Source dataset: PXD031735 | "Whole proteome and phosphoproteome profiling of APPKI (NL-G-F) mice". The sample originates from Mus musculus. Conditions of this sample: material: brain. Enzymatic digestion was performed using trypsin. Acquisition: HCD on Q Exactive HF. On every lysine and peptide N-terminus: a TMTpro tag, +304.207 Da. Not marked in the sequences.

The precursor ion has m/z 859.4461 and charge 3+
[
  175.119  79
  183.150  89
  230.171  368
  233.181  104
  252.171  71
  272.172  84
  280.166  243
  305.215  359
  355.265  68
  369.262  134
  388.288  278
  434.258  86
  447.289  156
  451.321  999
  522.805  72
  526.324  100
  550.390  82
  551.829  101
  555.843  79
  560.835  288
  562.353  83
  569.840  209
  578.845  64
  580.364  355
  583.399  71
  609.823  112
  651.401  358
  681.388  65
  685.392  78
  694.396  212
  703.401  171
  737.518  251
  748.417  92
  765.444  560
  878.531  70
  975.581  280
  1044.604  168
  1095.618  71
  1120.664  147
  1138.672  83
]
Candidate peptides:
#1 KSS(ph)TGSPTS(ph)PINAEK (confidence 75%)
#2 KS(ph)STGSPTS(ph)PINAEK (confidence 20%)
The fragments leave the site open.
Measured neutral mass: 2575.316 Da
Identified fragments, taking the likeliest candidate: 305.215 [tag ion], 369.262 [b(1)(2+)], 447.289 [b(3)-H3PO4(2+)], 451.321 [y(1)], 522.805 [y(7)-H3PO4(2+)], 526.324 [b(5)-H3PO4(2+)], 562.353 [y(2)-H2O], 569.840 [b(6)-H3PO4(2+)], 580.364 [y(2)], 609.823 [b(6)-H2O(2+)], 651.401 [y(3)], 737.518 [b(1)], 748.417 [y(4)-NH3], 765.444 [y(4)], 878.531 [y(5)], 975.581 [y(6)], 1044.604 [y(7)-H3PO4], 1138.672 [b(6)-H3PO4]